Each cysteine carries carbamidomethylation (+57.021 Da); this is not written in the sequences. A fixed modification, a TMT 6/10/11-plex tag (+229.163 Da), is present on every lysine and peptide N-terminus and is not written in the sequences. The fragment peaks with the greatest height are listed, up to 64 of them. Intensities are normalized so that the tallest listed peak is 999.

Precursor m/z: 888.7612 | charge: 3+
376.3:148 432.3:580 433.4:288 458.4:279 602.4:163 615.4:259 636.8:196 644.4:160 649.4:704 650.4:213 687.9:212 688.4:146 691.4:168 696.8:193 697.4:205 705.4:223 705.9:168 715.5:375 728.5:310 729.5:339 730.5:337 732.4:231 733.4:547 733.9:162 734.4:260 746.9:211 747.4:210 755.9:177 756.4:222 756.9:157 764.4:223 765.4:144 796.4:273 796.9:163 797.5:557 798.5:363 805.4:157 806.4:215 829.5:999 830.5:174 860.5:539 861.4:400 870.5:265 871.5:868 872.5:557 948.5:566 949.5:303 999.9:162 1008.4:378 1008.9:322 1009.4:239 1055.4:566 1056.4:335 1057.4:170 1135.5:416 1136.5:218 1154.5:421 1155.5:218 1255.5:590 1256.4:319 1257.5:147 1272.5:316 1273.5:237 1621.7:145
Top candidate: SWVGFSGGQHHTVCMDSEGK (confidence 99%)
Cleavages seen: 11 of 19
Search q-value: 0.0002
Assigned peaks: 829.5 (y12²⁺); 649.4 (y4); 1255.5 (y9); 1055.4 (y7); 1154.5 (y8); 1135.5 (b9); 1008.4 (b16²⁺); 1056.4 (y7 13C); 1256.4 (y9 13C); 1272.5 (b10); 796.4 (b13-H2O²⁺); 1273.5 (b10 13C); 705.4 (b11²⁺); 764.4 (y5); 1155.5 (y8 13C); 806.4 (b5); 650.4 (y4 13C); 687.9 (y10-H2O²⁺); 746.9 (b12-H2O²⁺); 636.8 (b10²⁺); 755.9 (b12²⁺); 602.4 (b3); 999.9 (b16-NH3²⁺ or b16-H2O²⁺); 805.4 (b13²⁺); 376.3 (y1)

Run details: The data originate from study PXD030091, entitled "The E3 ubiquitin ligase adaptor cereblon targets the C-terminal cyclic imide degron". The study's record names Homo sapiens and Bos taurus. Sample details: strain: HEK293T; material: cells. The protease used was trypsin. Mass spectrometer Orbitrap Fusion Lumos, fragmentation CID. Fragment m/z values are accurate only to about 0.5.